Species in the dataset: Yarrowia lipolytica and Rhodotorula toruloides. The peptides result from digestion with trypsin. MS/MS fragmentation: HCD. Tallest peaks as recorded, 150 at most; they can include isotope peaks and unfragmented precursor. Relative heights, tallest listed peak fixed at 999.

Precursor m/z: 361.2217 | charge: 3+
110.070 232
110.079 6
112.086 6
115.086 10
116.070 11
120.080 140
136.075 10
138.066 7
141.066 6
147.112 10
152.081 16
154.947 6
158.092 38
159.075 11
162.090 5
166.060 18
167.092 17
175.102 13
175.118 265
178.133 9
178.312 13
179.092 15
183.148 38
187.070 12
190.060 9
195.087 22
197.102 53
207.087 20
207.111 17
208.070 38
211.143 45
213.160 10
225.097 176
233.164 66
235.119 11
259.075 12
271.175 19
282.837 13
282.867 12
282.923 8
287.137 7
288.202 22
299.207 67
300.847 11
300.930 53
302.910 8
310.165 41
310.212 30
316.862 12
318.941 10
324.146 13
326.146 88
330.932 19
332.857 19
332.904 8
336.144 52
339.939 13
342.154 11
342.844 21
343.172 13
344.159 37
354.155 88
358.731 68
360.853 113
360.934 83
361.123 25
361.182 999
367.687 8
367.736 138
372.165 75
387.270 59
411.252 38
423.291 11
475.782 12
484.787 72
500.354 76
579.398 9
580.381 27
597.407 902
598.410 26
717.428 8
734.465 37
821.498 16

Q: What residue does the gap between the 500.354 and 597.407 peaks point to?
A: For a gap of 97.053, the match is proline (P), with residue mass 97.053.

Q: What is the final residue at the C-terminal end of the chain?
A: Arginine, written R.

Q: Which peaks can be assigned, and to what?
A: y1 = 175.118 | y2 = 288.202 | y3 = 387.270 | y4 = 500.354 | y5 = 597.407 | y5²⁺ = 299.207 | y6 = 734.465 | y6²⁺ = 367.736 | y7 = 821.498 | y7²⁺ = 411.252 | y8²⁺ = 484.787 | y1-NH3 = 158.092 | y2-NH3 = 271.175 | y5-NH3 = 580.381 | y8-H2O²⁺ = 475.782 | a2 = 233.164 | internal-PL-CO = 183.148 | internal-SH-CO = 197.102 | internal-SH-H2O = 207.087 | internal-PL = 211.143 | internal-LV = 213.160 | internal-SH = 225.097 | internal-HP = 235.119 | internal-PLV = 310.212 | internal-FSH-H2O = 354.155 | internal-FSH = 372.165 | H immonium = 110.070 | R-NH3 immonium = 112.086 | F immonium = 120.080 | y5+i = 598.410

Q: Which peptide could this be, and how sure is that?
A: LFSHPLVLR
How sure: 99%

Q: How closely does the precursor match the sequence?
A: Taking 361.2221 as the calculated m/z, the error equals -1.0 ppm.

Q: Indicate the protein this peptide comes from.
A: BY PROTMAP: gi|472583651|gb|EMS21275.1| glutaredoxin domain containing protein [Rhodosporidium toruloides NP11] gi|647403306|emb|CDR49448.1| RHTO0S26e01992g1_1 [Rhodosporidium toruloides] (FGENESH: predicted gene_4.207, A0A0K3CDE9, Rhodotorula toruloides), residues 36 to 44.

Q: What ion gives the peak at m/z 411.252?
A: The signal at m/z 411.252 is annotated y7²⁺: the last 7 residues (SHPLVLR), charge 2+.

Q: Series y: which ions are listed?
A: y1, y2, y3, y4, y5, y6, y7 and y8.